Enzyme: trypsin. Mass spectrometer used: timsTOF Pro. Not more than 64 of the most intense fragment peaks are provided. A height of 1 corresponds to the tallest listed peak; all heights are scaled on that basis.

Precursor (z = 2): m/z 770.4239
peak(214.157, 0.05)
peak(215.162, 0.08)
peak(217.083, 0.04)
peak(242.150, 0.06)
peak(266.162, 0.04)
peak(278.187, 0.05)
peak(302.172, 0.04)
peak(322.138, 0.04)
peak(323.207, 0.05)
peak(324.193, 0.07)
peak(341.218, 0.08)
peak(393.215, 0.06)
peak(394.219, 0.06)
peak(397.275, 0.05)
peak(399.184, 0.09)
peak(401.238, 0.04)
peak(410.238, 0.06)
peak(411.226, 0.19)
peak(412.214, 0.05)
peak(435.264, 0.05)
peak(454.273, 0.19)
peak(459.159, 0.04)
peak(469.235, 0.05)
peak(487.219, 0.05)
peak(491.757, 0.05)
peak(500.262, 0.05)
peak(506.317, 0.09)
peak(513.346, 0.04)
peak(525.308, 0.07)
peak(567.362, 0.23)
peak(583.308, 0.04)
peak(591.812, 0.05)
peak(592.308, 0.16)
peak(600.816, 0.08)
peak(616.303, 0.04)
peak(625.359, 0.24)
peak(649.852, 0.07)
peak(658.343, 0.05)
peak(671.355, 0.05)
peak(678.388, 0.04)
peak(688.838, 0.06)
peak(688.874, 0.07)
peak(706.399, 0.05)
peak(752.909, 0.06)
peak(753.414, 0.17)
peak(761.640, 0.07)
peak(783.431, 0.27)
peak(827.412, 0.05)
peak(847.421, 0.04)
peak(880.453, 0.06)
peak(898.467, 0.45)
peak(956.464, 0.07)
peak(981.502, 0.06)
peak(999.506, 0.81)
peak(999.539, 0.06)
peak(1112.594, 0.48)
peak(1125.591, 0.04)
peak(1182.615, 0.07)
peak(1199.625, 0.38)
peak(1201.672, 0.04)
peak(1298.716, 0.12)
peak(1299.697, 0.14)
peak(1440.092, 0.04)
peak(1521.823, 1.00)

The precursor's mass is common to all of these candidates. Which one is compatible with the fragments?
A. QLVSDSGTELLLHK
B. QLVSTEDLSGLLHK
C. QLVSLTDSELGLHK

C, which is QLVSLTDSELGLHK.

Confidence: 0.99
Interpreted peaks:
454.273  y4
567.362  y5
783.431  y7
898.467  y8
999.506  y9
500.262  y9++
1112.594  y10
1199.625  y11
1298.716  y12
649.852  y12++
706.399  y13++
242.150  b2
341.218  b3
266.162  y2-H2O
678.388  y6-H2O
880.453  y8-H2O
981.502  y9-H2O
1182.615  y11-NH3
591.812  y11-NH3++
323.207  b3-H2O
324.193  b3-NH3
410.238  b4-H2O
411.226  b4-NH3
625.359  b6-NH3
827.412  b8-NH3
956.464  b9-NH3
1125.591  b11-H2O
214.157  a2
217.083  internal-TD
302.172  internal-SLT
401.238  internal-VSLT